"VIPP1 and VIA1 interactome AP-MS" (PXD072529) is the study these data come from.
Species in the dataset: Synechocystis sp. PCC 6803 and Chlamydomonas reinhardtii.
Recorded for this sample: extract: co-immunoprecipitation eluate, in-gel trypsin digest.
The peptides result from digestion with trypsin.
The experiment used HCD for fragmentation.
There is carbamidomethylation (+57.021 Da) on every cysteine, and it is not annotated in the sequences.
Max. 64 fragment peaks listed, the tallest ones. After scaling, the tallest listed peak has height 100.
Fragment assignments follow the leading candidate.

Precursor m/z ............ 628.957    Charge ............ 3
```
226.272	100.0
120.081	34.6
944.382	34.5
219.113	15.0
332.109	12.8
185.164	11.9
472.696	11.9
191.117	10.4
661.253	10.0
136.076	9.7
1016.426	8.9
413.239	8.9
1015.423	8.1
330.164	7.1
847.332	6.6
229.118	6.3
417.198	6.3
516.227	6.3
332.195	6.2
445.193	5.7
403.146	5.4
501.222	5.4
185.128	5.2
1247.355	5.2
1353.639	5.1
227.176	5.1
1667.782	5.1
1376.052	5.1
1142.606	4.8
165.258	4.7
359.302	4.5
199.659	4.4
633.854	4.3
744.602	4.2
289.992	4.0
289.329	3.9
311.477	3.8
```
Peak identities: 120.081 immonium F, 944.382 y7, 219.113 b2, 472.696 y7++, 191.117 a2, 661.253 y5, 136.076 immonium Y, 1016.426 y8 13C, 413.239 int ALVE, 1015.423 y8, 847.332 y6, 332.195 b3, 501.222 y4
Leading candidate: FALVEFYAPWCGHCK
Probability correct: 99%
Intensity explained: 42% | Source protein: Protein disulfide-isomerase (PDI, O48949) | Stretches of unproven order: F1-A2, V4-Y7, G12-K15